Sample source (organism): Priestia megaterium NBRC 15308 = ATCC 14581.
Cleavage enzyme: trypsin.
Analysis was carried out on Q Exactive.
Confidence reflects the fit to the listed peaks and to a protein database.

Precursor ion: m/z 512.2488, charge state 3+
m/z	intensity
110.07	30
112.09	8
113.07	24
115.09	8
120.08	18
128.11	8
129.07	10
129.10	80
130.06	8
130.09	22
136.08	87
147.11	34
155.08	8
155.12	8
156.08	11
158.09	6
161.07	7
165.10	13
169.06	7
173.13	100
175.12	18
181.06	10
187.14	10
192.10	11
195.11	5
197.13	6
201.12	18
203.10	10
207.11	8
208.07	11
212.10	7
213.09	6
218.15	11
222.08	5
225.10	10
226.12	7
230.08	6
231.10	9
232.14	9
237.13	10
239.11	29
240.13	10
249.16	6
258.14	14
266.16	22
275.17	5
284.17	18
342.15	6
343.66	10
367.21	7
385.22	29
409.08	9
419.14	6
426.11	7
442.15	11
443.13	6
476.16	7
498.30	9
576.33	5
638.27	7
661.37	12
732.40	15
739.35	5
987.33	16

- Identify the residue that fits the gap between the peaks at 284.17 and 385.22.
  With a residue mass of 101.05, threonine (T) matches the gap of 101.05.

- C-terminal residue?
  Lysine (K)

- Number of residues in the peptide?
  13 residues long.

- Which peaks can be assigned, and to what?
  y1 147.11, y2 284.17, y3 385.22, y4 498.30, y5 661.37, y6 732.40, y1-H2O 129.10, y1-NH3 130.09, y2-H2O 266.16, y3-H2O 367.21, b2-H2O 225.10, b4-H2O 442.15, b4-NH3 443.13, immonium H 110.07, immonium Y 136.08

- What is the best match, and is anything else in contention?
  QNNCLTEAYLTHK
Estimated confidence: high

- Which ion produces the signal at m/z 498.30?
  Peak at m/z 498.30, assigned y4: the last 4 residues (LTHK), charge 1+.

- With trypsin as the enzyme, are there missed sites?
  It has none.